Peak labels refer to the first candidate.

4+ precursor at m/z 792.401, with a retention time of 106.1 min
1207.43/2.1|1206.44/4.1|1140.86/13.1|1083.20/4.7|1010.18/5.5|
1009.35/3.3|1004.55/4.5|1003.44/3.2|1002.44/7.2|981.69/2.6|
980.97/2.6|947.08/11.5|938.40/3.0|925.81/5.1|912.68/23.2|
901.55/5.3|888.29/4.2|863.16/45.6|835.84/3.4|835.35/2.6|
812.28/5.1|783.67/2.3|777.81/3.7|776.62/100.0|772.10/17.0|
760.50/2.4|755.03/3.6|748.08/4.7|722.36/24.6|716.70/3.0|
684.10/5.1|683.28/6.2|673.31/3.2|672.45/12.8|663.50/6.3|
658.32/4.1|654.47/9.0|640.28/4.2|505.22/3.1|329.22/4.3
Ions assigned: 505.22 y2; 663.50 y4; 748.08 y10^2; 812.28 y11^2; 863.16 y12^2; 912.68 y13^2; 980.97 y14^2; 654.47 y14^3; 1083.20 y16^2; 1140.86 y17^2; 947.08 y22^3; 329.22 b1; 1002.44 b7; 1206.44 b9; 672.45 b10^2; 772.10 b12^2; 901.55 b14^2; 722.36 b11^2 or y16^3; 1003.44 b7 M+1; 1207.43 b9 M+1
Best candidate: (tmt)-VPM(ox)NTVDFGHVTEEW(kyn)RDLQSAEK(tmt)
Certainty: 75%
Other candidates: (tmt)-VP(ox)MNTVDFGHVTEEW(kyn)RDLQSAEK(tmt) [5%]; another sequence or form [20%]
Same sequence; the site is what is uncertain.

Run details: The sample under study is from Mus musculus. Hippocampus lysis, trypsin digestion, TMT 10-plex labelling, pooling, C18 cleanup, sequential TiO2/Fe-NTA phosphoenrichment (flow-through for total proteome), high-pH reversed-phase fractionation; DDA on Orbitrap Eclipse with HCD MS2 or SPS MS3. Enzyme: trypsin. Acquired on Orbitrap Eclipse with CID. MS2 resolution: low (0.5 m/z tolerance).